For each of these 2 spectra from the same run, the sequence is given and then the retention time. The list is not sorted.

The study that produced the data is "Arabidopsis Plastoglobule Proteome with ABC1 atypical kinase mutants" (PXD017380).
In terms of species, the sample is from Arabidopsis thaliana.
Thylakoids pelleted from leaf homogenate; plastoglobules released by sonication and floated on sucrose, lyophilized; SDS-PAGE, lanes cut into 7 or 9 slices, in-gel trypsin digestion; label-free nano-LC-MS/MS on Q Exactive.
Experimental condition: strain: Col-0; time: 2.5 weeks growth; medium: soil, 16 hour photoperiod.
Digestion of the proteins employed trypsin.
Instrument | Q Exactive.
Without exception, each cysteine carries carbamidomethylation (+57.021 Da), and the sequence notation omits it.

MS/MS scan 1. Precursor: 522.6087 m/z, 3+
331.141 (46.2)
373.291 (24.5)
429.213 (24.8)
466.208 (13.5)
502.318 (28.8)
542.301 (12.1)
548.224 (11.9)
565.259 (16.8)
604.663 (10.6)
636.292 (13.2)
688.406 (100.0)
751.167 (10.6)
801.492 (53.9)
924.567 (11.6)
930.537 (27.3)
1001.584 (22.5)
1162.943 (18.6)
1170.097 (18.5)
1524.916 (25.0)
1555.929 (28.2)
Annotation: 502.318 y4 | 688.406 y5 | 801.492 y6 | 930.537 y7 | 1001.584 y8 | 331.141 b3 | 636.292 b6 | 548.224 b5-NH3 | 429.213 ELW internal | 542.301 LWEL internal
Top candidate: MAQYAAELWELLK
Conf.: 0.99
RT (min): 44.3

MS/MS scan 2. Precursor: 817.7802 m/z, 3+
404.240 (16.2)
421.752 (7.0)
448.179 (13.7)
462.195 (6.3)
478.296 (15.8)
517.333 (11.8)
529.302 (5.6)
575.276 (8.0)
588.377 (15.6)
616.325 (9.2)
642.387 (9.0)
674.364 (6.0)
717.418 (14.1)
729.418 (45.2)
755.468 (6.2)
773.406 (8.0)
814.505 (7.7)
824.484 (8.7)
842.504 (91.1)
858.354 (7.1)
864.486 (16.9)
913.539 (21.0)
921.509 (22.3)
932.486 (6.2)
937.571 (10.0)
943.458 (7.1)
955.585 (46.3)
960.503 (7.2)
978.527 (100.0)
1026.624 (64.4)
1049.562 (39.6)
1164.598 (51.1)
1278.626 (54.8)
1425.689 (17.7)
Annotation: 517.333 y5 | 588.377 y6 | 717.418 y7 | 864.486 y8 | 921.509 y9 | 978.527 y10 | 1049.562 y11 | 1164.598 y12 | 1278.626 y13 | 1425.689 y14 | 529.302 b5 | 616.325 b6 | 729.418 b7 | 842.504 b8 | 421.752 b8++ | 955.585 b9 | 478.296 b9++ | 1026.624 b10 | 932.486 b18++ | 960.503 y10-H2O | 824.484 b8-H2O | 937.571 b9-H2O | 814.505 a8
Top candidate: LSAKESLILAFNDAGGFEALVTGK
Conf.: 0.99
RT (min): 44.5